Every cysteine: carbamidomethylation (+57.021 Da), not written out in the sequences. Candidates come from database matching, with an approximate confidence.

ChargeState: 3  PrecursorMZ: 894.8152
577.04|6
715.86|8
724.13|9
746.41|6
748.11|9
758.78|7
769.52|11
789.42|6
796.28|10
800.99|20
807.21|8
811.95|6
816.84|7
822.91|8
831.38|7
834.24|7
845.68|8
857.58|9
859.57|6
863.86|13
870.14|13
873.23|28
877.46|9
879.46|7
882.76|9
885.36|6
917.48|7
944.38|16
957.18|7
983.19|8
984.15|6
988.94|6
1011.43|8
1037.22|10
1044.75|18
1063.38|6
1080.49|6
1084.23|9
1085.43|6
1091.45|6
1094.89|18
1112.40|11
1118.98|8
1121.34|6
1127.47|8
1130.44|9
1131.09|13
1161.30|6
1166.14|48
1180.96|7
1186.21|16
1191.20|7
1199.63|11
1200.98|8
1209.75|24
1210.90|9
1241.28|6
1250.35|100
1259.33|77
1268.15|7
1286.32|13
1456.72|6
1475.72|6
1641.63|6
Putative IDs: {"LKEYIIALGKELSGETAAAETAASVM[+15.9949]": "90%"}
Modified residues: oxidation on M26
Formula: C117H196N28O41S
Protein: UTP--glucose-1-phosphate uridylyltransferase (C8U37_10254, A0A2T5IQ49)
Protein's organism: Trichococcus patagoniensis
Assigned peaks: {"724.13": "y_7", "870.14": "y_18++", "831.38": "b_7", "758.78": "b_14++", "822.91": "b_15++ +E", "1044.75": "b_20++", "1131.09": "b_22++ +TA", "1166.14": "b_23++ +A", "1209.75": "b_24++ +S", "1259.33": "b_25++ +V", "917.48": "y_19-H2O++", "1250.35": "b_25-H2O++", "944.38": "b_8 or b_18++", "1200.98": "b_24-H2O++ or b_24-NH3++"}

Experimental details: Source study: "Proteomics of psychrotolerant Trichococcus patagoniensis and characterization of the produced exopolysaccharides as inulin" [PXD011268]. organism=Trichococcus patagoniensis. Sample details: strain: DSM 18806T; material: cells; treatment: growth at 0 °C; extract: French press lysate, in-gel tryptic digest; fraction: gel slice c. Proteolytic enzyme: trypsin. Fragmentation: CID; instrument: LTQ Orbitrap. Expect fragment mass errors of up to 0.5 m/z.